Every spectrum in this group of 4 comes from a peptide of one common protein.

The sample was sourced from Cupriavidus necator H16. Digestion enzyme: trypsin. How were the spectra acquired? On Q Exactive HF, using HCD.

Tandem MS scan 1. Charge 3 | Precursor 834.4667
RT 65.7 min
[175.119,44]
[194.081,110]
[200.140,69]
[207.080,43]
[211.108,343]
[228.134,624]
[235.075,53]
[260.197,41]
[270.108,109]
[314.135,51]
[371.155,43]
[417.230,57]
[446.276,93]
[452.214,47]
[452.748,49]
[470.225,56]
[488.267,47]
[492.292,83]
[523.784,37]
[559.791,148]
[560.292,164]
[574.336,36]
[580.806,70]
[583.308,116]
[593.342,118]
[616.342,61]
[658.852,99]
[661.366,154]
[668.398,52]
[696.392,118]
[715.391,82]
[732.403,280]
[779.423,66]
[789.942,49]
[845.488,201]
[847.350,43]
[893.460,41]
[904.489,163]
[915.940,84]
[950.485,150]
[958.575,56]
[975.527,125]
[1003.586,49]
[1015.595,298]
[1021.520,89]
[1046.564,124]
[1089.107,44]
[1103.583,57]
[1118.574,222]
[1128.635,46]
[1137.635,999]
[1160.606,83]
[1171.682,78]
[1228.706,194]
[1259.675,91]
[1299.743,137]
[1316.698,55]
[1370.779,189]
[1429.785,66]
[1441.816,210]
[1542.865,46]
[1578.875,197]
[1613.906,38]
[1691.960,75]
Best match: VQPGDTVLLHAAAGGVGLIASQWLK
ID confidence: 99%
Peak annotations: 1137.635 y23 2+, 228.134 b2, 211.108 b2-NH3, 1015.595 y9, 732.403 y6, 1441.816 y15, 845.488 y7, 1578.875 y16, 1228.706 y12, 1370.779 y14, 661.366 y5, 1299.743 y13, 583.308 int PGDTVL, 270.108 int PGD, 446.276 y3, 1171.682 y11, 1691.960 y17, 200.140 a2, 470.225 int PGDTV, 958.575 y8, 789.942 y16 2+, 1128.635 y23-H2O 2+, 1089.107 y22 2+, 371.155 int PGDT, 260.197 y2, 574.336 y4

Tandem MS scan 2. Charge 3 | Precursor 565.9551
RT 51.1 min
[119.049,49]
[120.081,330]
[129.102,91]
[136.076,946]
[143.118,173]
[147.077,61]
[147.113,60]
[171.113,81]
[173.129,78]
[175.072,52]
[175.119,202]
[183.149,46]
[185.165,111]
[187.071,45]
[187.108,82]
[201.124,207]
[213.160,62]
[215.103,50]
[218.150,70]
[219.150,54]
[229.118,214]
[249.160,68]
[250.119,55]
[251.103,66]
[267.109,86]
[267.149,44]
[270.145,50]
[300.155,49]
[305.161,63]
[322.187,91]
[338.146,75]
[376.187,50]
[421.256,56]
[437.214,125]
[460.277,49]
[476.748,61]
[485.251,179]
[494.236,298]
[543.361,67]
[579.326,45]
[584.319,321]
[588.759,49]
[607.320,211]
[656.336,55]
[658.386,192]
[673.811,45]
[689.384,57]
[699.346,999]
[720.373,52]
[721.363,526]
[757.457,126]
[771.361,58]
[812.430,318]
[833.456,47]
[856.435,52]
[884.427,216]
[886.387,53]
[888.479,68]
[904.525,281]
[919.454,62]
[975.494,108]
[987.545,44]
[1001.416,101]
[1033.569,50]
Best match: HEAVGLNYIDVYFR
ID confidence: 99%
Peak annotations: 699.346 y5, 136.076 imm. Y, 721.363 b7, 120.081 imm. F, 584.319 y4, 812.430 y6, 494.236 b5, 884.427 b8, 607.320 b6, 175.119 y1, 485.251 y3, 143.118 int AV-CO, 437.214 b4, 975.494 y7, 322.187 y2, 267.109 b2, 187.108 int DV-CO, 171.113 int AV, 338.146 b3, 305.161 y2-NH3, 856.435 a8, 215.103 int DV, 300.155 int EAV, 579.326 a6
Further peaks fit a co-eluting peptide: VEFVDALAIR (2+), giving 229.118 b2, 376.187 b3, 543.361 y5, 658.386 y6, 757.457 y7, 904.525 y8, 1033.569 y9

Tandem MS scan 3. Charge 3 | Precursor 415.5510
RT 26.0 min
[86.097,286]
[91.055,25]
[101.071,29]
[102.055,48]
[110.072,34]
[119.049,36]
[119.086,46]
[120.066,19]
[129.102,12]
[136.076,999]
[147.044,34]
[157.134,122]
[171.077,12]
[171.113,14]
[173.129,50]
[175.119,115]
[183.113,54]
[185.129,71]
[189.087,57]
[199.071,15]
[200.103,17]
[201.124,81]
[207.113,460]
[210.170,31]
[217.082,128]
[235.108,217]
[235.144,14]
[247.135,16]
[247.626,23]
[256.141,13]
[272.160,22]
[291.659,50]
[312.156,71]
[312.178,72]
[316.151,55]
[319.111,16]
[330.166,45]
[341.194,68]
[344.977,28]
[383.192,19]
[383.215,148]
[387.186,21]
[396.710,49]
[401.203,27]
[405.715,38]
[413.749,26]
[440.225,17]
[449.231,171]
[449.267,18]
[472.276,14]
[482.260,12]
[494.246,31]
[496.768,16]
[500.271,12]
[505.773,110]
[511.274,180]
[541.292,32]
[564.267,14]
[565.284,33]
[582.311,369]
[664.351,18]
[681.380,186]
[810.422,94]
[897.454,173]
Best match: YALSEVAQAHR
ID confidence: 99%
Peak annotations: 136.076 imm. Y, 207.113 a2, 582.311 y5, 86.097 imm. L/I, 235.108 b2, 681.380 y6, 511.274 y4, 897.454 y8, 449.231 y8 2+, 383.215 y3, 217.082 int SE, 157.134 int AL-CO, 175.119 y1, 505.773 y9 2+, 810.422 y7, 201.124 int LS, 312.178 y2, 312.156 int LSE-H2O, 185.129 int AL, 341.194 y6 2+, 189.087 int SE-CO, 316.151 int SEV, 183.113 int LS-H2O, 291.659 y5 2+, 173.129 int LS-CO, 396.710 y7-H2O 2+, 102.055 imm. E, 330.166 int LSE, 405.715 y7 2+, 110.072 imm. H, 565.284 y5-NH3, 541.292 y10 2+, 494.246 y4-NH3, 101.071 imm. Q, 401.203 int ALSE, 247.626 y4-NH3 2+, 272.160 int ALS, 387.186 int SEVA, 664.351 y6-NH3, 200.103 int AQ, 440.225 y8-H2O 2+, 496.768 y9-H2O 2+, 199.071 int SE-H2O, 171.113 int VA, 564.267 b5, 256.141 y4 2+

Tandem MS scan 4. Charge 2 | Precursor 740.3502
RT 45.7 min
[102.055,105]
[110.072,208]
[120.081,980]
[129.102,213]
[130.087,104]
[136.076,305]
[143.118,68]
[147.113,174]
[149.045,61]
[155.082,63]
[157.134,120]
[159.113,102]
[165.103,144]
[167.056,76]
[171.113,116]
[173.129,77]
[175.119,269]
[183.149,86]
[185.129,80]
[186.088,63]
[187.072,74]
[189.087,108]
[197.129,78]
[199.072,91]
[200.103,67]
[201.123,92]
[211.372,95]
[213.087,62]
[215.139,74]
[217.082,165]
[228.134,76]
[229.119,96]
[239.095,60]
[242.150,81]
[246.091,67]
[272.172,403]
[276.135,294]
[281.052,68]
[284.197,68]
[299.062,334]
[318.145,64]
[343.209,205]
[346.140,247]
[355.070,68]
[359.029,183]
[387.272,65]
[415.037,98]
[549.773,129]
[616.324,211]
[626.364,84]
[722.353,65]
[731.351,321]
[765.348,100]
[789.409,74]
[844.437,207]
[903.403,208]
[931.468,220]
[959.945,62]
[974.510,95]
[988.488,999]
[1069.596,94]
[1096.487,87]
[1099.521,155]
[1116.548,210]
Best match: DTFQGSLDC(+57.02)LAPR
ID confidence: 99%
Peak annotations: 988.488 y9, 120.081 imm. F, 272.172 y2, 731.351 y6, 276.135 int FQ, 175.119 y1, 346.140 b3-H2O, 931.468 y8, 616.324 y5, 1116.548 y10, 844.437 y7, 343.209 y3, 217.082 b2, 1099.521 y10-NH3, 549.773 y10-H2O 2+, 157.134 int LA-CO, 189.087 a2, 229.119 int LD, 201.123 int SL, 199.072 b2-H2O, 185.129 int LA, 173.129 int SL-CO, 186.088 int QG

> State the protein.
Quinone oxidoreductase (H16_A0933, Q0KD42).

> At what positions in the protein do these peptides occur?
HEAVGLNYIDVYFR (35-48), VQPGDTVLLHAAAGGVGLIASQWLK (137-161), DTFQGSLDCLAPR (219-231), YALSEVAQAHR (299-309).

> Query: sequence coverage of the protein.
Coverage 19% (63/325 residues).